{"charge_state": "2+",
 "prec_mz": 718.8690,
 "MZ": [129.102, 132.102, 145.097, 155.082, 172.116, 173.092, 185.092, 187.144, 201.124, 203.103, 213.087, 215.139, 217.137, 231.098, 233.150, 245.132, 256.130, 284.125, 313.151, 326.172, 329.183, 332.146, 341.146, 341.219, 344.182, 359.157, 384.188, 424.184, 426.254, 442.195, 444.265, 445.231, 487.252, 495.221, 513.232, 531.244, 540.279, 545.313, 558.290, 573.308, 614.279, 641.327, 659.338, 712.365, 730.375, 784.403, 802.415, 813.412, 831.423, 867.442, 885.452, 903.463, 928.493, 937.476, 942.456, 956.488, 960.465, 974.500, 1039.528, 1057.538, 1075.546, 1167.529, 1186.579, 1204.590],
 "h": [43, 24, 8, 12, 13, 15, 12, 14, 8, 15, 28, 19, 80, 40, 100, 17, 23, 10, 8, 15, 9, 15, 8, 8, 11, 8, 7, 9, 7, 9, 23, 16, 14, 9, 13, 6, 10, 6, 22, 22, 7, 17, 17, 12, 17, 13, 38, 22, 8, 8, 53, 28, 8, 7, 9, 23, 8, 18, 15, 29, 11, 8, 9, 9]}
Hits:
* MIKAEGTATATETL (prob. 99%)
PTMs: none
Chemical formula: C60H105N15O23S
Share of listed intensity explained: 63%
Protein match: Trifunctional enzyme subunit alpha, mitochondrial (ech-1.2, Q9GYT0)
Location: 124-137
Protein's organism: Caenorhabditis elegans
Peptide ends: one end was not made by the enzyme
Peaks accounted for:
132.102: y1
145.097: internal-TA-CO
155.082: internal-TA-H2O
173.092: internal-TA
203.103: internal-TE-CO
213.087: internal-TE-H2O
215.139: y2-H2O
217.137: a2
231.098: internal-TE
233.150: y2
245.132: b2
329.183: internal-KAE
332.146: internal-TET
344.182: y3-H2O
359.157: internal-AEGT
426.254: b4-H2O
444.265: b4
445.231: y4-H2O
545.313: a5
573.308: b5
784.403: b8-H2O
802.415: b8
885.452: b9-H2O
903.463: b9
956.488: b10-H2O
974.500: b10
1057.538: b11-H2O
1075.546: b11
1186.579: b12-H2O
1204.590: b12

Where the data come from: In terms of species, the sample is from Caenorhabditis elegans. Sample conditions: strain: syp-4::ha(ie29); gfp::cosa-1(meIs8); genotype: HA-tagged SYP-4, GFP-tagged COSA-1; material: meiotic nuclei from germline; time: young adult (48 hours after L1); medium: peptone-enriched nematode growth medium with E. coli OP50; treatment: bait: anti-HA antibody (SYP-4::HA); extract: anti-HA immunoprecipitation, in-gel digestion. Digest: chymotrypsin.